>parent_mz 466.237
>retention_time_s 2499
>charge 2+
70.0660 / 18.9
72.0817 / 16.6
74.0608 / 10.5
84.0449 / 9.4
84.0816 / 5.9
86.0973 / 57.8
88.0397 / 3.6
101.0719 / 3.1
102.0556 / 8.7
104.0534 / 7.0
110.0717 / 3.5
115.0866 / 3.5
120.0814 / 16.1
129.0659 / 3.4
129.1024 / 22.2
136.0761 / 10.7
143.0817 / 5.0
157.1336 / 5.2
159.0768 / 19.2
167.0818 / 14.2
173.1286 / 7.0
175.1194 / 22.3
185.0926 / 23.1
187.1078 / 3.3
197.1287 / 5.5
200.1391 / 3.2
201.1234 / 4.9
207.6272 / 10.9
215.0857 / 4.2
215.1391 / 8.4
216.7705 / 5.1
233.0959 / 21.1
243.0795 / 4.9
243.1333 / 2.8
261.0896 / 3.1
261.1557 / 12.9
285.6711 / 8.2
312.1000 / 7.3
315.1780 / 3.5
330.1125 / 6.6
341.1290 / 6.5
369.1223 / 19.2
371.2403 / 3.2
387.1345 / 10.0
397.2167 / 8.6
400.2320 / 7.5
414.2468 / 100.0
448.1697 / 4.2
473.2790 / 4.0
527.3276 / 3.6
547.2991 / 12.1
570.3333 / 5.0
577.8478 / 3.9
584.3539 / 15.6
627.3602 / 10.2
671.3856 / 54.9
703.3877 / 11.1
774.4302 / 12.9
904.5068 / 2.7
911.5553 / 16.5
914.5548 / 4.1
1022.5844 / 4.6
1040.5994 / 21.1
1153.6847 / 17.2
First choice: EMSGLPAAR, 0.99
Theoretical neutral mass: 930.4593 Da
Backbone bonds with an ion: 5 of 8
Observed mass: 930.459 Da
Residues the ladder does not order: E1-M2, P6-A8
Fragment ions: 175.1194 [y1], 414.2468 [y4], 207.6272 [y4^2+], 527.3276 [y5], 584.3539 [y6], 671.3856 [y7], 261.0896 [b2], 397.2167 [y4-17], 243.0795 [b2-18], 330.1125 [b3-18], 387.1345 [b4-18], 102.0556 [a1], 233.0959 [a2], 115.0866 [internal AA-28], 143.0817 [internal AA], 70.0660 [P immonium], 84.0449 [E-18 immonium], 86.0973 [L/I immonium], 104.0534 [M immonium]

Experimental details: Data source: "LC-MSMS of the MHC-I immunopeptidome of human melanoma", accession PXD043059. Sample species: Homo sapiens. Sample details: extract: MHC class I immunoprecipitated peptides. Data were acquired on peptides that had not been treated with a protease. Spectra from orbitrap.